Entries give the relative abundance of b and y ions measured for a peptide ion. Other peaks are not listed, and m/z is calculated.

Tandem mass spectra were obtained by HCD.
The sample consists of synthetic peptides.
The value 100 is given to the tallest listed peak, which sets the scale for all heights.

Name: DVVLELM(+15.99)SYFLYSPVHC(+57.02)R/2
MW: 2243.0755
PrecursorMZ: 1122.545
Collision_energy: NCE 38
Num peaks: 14
175.119 24 y1
215.103 93 b2
314.171 100 b3
335.150 10 y2
427.255 31 b4
472.209 21 y3
556.298 32 b5
668.330 55 y5
755.362 58 y6
918.425 55 y7
1031.509 38 y8
1178.578 50 y9
1341.641 24 y10
1428.673 37 y11

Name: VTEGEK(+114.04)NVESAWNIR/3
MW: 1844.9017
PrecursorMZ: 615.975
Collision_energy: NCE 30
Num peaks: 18
175.119 10 y1
201.123 48 b2
288.203 8 y2
330.166 5 b3
387.187 7 b4
402.246 23 y3
588.325 46 y4
659.362 24 y5
665.847 7 y10²⁺
746.394 100 y6
758.879 11 y12²⁺
823.400 12 y13²⁺
872.411 15 b7
873.924 13 y14²⁺
875.437 74 y7
971.479 5 b8
974.505 20 y8
1088.548 17 y9

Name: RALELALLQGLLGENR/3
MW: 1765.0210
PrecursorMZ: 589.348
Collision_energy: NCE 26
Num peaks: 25
175.119 3 y1
289.162 10 y2
294.659 4 y5²⁺
327.700 8 b6²⁺
384.242 18 b7²⁺
418.204 9 y3
440.784 14 b8²⁺
443.741 8 y8²⁺
470.272 3 b4
475.226 92 y4
500.283 4 y9²⁺
504.814 7 b9²⁺
533.324 58 b10²⁺
583.356 13 b5
588.310 54 y5
654.393 49 b6
701.394 14 y6
758.416 85 y7
767.477 100 b7
880.561 34 b8
886.474 43 y8
999.558 8 y9
1008.620 6 b9
1065.641 31 b10
1178.726 10 b11

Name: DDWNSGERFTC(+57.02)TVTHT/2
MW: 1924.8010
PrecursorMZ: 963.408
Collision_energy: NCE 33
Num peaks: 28
231.061 3 b2
257.124 100 y2
358.172 47 y3
417.140 9 b3
457.241 6 y4
531.183 6 b4
558.288 5 y5
561.772 2 y9²⁺
604.752 7 b10²⁺
618.215 5 b5
684.767 2 b11²⁺
718.319 5 y6
735.291 3 b12²⁺
755.341 5 y13²⁺
819.367 3 y7
835.349 5 b14²⁺
848.381 22 y14²⁺
903.879 11 b15²⁺
905.894 7 y15²⁺
960.381 8 b8
966.435 3 y8
1107.449 5 b9
1122.536 2 y9
1208.497 8 b10
1368.527 3 b11
1395.632 3 y12
1469.575 7 b12
1568.643 5 b13

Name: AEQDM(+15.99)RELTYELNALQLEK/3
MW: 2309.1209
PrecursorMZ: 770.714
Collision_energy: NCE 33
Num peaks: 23
147.113 45 y1
201.087 38 b2
276.155 16 y2
329.146 6 b3
389.239 32 y3
438.679 9 b7²⁺
517.298 39 y4
545.745 16 b9²⁺
627.277 8 b10²⁺
630.382 32 y5
691.798 16 b11²⁺
701.419 46 y6
815.462 100 y7
876.352 18 b7
928.546 54 y8
989.436 26 b8
1055.528 8 y17²⁺
1057.589 46 y9
1090.483 41 b9
1220.652 20 y10
1253.547 8 b10
1321.700 9 y11
1382.589 10 b11

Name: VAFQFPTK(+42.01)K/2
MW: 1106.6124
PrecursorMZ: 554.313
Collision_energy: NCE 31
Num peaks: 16
147.113 5 y1
171.113 31 b2
258.163 5 y4²⁺
317.218 14 y2
318.181 10 b3
331.697 1 y5²⁺
395.727 3 y6²⁺
418.266 9 y3
446.240 6 b4
469.261 9 y7²⁺
515.319 100 y4
593.308 3 b5
662.387 90 y5
790.446 21 y6
937.514 32 y7
1008.551 17 y8

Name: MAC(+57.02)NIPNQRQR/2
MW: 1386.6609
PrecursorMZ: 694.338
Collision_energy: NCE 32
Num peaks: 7
175.119 67 y1
363.116 67 b3
399.720 33 y6²⁺
477.158 100 b4
590.242 67 b5
593.299 33 y9²⁺
798.433 100 y6

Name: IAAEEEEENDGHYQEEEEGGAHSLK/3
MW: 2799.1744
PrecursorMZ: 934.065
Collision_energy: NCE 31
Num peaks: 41
147.113 6 y1
185.128 100 b2
256.166 36 b3
260.197 4 y2
347.229 23 y3
385.208 10 b4
484.288 22 y4
514.251 4 b5
555.325 5 y5
612.346 8 y6
643.293 2 b6
662.768 2 b12²⁺
669.368 29 y7
738.834 2 y13²⁺
744.300 1 b13²⁺
772.336 1 b7
798.410 18 y8
807.363 7 y14²⁺
835.874 16 y15²⁺
893.387 9 y16²⁺
927.453 16 y9
950.409 20 y17²⁺
1014.930 18 y18²⁺
1015.421 15 b9
1056.496 15 y10
1079.451 20 y19²⁺
1130.448 2 b10
1143.973 25 y20²⁺
1185.538 20 y11
1187.470 1 b11
1208.494 25 y21²⁺
1273.015 12 y22²⁺
1308.534 29 y23²⁺
1313.597 15 y12
1324.529 2 b12
1344.052 14 y24²⁺
1476.660 19 y13
1613.719 4 y14
1670.740 6 y15
1785.767 2 y16
1899.810 2 y17

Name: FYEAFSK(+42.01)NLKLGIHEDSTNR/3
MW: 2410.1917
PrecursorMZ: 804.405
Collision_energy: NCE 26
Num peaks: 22
175.119 3 y1
311.139 31 b2
429.689 16 y7²⁺
440.182 19 b3
477.242 6 y4
511.219 13 b4
571.283 6 y10²⁺
635.331 9 y11²⁺
691.873 6 y12²⁺
721.311 12 y6
748.894 15 y13²⁺
833.947 15 y14²⁺
845.951 4 b14²⁺
858.370 16 y7
877.463 72 y15²⁺
950.997 76 y16²⁺
971.454 4 y8
986.516 73 y17²⁺
1028.476 18 y9
1051.037 100 y18²⁺
1132.569 15 y19²⁺
1141.560 10 y10